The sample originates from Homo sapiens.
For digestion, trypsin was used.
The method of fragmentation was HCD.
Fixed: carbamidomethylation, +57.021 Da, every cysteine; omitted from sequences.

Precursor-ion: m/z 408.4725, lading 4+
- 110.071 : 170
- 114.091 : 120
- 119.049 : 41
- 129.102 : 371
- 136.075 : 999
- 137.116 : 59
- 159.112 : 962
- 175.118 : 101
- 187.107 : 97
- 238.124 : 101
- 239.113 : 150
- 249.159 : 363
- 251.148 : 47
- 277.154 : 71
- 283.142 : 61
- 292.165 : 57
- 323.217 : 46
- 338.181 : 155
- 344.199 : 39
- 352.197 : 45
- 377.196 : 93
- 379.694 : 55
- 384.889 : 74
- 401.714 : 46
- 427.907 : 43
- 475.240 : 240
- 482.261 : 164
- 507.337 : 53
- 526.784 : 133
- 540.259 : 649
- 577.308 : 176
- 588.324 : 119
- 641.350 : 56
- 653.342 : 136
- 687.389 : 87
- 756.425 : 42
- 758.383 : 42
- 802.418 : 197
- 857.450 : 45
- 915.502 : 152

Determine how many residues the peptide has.
Residue count: 13.

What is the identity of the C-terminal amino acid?
Residue: arginine (R).

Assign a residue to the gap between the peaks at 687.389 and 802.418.
The interval measures 115.029 and matches aspartate (D), residue mass 115.027.

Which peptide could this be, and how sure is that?
SVYKTHIDVIHYR
Est. probability: 99%

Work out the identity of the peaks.
110.07,imm H
136.08,imm Y
159.11,a2
175.12,y1
187.11,b2
238.12,y3 2+
239.11,int(TH)
251.15,int(HI)
277.15,b7 3+
292.17,int(YK)
338.18,y2
344.20,y5 2+
352.20,int(THI)
401.71,y6 2+
427.91,y10 3+
475.24,y3
482.26,y11 3+
526.78,y8 2+
577.31,y9 2+
588.32,y4
641.35,y10 2+
687.39,y5
802.42,y6
915.50,y7

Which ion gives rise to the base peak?
The identity of the m/z 136.075 peak is imm Y: the immonium ion of tyrosine.

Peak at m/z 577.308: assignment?
The ion y9 2+ accounts for m/z 577.308: the last 9 residues (THIDVIHYR), charge 2+.

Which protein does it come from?
DNA replication licensing factor MCM4 (MCM4, P33991), residues 410 to 422.